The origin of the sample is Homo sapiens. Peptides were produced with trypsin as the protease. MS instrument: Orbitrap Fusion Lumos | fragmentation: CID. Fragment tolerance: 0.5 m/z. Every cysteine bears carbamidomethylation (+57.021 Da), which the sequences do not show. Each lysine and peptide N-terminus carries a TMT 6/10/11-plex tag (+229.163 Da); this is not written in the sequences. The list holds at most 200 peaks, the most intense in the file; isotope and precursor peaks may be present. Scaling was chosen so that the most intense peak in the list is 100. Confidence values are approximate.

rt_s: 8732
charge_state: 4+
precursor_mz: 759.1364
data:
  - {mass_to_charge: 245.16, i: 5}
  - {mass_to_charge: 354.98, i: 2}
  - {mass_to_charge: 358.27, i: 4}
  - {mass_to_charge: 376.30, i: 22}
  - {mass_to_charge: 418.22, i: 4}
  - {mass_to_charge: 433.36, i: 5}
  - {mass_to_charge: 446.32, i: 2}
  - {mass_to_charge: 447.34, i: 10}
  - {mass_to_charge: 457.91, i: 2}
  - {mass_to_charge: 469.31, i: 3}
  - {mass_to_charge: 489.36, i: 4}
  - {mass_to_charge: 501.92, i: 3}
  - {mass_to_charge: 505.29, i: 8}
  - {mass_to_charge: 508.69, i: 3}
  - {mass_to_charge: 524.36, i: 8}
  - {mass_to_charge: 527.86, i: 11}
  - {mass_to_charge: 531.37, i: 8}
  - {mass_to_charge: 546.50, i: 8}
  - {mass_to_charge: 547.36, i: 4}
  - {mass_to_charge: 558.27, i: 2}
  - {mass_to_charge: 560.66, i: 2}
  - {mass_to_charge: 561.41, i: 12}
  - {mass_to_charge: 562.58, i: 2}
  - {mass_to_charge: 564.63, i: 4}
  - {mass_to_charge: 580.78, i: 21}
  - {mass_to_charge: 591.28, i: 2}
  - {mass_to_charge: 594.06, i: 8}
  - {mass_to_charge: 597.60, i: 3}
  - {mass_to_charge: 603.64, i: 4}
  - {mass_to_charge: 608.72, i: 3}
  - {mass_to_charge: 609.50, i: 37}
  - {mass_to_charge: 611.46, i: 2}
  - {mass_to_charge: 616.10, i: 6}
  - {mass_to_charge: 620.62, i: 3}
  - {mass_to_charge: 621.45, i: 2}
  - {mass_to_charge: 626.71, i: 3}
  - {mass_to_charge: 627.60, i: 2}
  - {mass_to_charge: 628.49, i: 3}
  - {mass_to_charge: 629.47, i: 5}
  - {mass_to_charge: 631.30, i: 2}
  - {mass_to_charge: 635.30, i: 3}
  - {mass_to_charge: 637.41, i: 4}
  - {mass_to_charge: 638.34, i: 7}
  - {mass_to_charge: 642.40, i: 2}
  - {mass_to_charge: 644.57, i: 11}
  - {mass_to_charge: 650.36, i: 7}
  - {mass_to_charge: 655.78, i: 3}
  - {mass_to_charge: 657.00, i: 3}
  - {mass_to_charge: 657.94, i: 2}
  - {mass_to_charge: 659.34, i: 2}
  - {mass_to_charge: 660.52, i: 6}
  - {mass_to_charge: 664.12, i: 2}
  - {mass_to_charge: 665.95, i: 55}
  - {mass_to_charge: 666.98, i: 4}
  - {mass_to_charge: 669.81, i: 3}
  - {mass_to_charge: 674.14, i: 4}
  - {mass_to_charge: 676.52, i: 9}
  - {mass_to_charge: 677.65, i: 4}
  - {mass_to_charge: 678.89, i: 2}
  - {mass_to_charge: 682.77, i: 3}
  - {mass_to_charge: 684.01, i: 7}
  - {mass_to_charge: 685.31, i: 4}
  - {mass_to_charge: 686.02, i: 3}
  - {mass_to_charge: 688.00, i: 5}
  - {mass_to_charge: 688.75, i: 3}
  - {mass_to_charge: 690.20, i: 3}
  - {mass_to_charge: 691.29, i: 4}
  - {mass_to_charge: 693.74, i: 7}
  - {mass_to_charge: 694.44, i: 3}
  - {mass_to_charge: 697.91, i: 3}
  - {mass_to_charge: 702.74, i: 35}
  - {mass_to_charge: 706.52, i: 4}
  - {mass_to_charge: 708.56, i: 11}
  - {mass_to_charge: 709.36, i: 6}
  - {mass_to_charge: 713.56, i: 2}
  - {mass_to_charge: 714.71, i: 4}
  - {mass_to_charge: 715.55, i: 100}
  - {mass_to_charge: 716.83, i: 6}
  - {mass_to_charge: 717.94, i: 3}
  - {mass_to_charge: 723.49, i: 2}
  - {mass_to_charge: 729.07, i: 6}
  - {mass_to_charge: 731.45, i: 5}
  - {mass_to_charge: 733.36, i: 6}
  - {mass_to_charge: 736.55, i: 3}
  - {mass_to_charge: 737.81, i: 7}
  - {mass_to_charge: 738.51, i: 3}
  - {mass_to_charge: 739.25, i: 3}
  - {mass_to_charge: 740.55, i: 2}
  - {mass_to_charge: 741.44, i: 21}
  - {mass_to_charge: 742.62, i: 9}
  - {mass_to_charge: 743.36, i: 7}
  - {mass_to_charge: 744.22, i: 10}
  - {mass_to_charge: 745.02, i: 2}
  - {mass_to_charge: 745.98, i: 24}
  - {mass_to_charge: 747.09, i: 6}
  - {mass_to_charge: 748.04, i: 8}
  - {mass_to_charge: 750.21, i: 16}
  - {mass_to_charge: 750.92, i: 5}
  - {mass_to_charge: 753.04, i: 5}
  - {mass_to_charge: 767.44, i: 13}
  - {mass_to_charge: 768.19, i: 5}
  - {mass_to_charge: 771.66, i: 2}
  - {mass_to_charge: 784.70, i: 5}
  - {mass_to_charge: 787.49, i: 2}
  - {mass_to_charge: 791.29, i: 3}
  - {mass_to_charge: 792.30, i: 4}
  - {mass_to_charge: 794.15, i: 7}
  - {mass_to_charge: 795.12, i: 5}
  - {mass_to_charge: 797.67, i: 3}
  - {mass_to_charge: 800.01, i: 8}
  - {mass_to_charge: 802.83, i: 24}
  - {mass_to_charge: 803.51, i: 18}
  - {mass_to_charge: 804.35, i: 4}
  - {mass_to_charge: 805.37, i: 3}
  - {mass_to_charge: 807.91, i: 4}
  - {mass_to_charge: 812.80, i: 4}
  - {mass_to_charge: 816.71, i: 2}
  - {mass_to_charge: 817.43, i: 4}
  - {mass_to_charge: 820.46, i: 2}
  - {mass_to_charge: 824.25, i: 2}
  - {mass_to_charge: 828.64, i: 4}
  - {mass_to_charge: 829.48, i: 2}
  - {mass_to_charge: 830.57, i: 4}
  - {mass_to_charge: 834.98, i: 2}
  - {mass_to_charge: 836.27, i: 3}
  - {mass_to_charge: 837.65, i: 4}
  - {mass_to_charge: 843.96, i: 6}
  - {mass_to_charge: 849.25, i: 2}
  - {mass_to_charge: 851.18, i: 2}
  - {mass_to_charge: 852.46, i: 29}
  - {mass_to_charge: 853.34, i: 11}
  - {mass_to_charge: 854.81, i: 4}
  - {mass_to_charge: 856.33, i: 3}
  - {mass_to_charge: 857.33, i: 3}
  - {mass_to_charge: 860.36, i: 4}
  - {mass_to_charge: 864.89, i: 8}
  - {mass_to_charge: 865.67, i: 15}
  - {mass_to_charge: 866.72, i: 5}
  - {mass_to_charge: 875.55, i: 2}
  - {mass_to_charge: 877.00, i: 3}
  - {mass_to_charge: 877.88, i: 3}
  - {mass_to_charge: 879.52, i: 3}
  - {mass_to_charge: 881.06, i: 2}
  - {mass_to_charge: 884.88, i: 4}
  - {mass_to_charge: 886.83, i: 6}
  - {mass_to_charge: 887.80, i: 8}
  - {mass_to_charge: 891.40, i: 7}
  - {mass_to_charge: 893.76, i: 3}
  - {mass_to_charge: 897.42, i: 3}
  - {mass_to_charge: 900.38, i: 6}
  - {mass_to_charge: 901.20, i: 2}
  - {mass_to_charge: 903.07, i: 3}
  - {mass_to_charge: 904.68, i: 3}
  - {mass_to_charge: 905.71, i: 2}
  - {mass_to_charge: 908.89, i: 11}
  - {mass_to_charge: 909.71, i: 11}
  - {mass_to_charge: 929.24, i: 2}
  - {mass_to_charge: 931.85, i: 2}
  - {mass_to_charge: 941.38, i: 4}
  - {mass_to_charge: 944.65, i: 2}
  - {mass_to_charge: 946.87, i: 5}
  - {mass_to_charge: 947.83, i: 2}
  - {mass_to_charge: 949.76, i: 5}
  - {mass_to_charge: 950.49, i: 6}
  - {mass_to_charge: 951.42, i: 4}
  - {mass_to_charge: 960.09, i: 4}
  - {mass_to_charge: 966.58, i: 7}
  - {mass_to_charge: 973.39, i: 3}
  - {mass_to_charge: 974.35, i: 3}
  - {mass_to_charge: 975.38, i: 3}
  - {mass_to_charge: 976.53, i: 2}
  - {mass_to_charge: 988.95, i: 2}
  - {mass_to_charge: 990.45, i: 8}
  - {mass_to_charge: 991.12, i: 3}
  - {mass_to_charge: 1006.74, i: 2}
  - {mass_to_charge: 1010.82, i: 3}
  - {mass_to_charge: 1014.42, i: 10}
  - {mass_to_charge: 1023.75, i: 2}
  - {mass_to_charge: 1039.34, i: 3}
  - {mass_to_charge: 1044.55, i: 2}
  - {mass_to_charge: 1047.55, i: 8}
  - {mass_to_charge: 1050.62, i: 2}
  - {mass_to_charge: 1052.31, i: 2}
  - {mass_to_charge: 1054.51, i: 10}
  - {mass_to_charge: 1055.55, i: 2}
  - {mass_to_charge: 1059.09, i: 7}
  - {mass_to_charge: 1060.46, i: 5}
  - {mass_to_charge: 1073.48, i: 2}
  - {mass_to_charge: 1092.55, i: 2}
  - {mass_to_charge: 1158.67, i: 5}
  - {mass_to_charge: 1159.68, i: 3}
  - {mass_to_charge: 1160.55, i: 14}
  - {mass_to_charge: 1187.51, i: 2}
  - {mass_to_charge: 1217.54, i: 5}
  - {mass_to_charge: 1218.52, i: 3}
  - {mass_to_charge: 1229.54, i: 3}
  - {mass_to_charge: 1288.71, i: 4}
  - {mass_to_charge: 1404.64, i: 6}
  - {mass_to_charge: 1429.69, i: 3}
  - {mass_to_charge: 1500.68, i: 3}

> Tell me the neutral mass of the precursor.
First m/z − 1.00728, then × 4: 3032.516 Da.

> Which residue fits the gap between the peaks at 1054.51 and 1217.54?
The gap amounts to 163.03; the matching residue is tyrosine (Y) at residue mass 163.06.

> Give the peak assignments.
376.30 -> y_1 | 447.34 -> y_2 | 527.86 -> b_6²⁺ | 561.41 -> y_3 | 562.58 -> y_3+i | 609.50 -> b_7²⁺ | 665.95 -> b_8²⁺ | 708.56 -> y_4 | 709.36 -> y_4+i | 715.55 -> b_9²⁺ | 767.44 -> y_11²⁺ | 802.83 -> y_12²⁺ | 852.46 -> y_13²⁺ | 891.40 -> b_5 | 908.89 -> y_14²⁺ | 966.58 -> y_6 | 990.45 -> y_15²⁺ | 1054.51 -> b_6 | 1055.55 -> b_6+i | 1217.54 -> b_7 | 1218.52 -> b_7+i | 1429.69 -> b_9 | 1500.68 -> b_10

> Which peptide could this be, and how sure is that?
MLCEQYYLVAPELEVEEFNAK - 0.99